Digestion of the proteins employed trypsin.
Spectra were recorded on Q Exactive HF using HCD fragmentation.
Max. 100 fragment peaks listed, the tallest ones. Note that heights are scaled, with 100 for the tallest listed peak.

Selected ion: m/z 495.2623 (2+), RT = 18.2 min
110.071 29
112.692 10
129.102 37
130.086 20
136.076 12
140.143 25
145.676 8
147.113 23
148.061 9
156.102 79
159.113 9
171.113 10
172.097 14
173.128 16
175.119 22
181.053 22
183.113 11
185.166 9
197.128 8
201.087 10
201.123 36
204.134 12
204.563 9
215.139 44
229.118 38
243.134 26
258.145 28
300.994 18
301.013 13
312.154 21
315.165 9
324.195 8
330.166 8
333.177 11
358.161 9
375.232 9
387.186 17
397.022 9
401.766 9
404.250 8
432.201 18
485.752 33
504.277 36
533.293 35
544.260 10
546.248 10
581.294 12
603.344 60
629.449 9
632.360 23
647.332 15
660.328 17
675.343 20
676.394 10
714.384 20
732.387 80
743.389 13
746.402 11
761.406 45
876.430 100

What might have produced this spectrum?
1. IDEVK[+72.0211]EGK [high]

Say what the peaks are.
147.113 → y1
204.134 → y2
333.177 → y3
533.293 → y4
632.360 → y5
761.406 → y6
876.430 → y7
229.118 → b2
358.161 → b3
129.102 → y1-H2O
130.086 → y1-NH3
315.165 → y3-H2O
258.145 → y4-H2O++
743.389 → y6-H2O
201.123 → a2
330.166 → a3
387.186 → K[+72.0211]EG internal
544.260 → DEVK[+72.0211] internal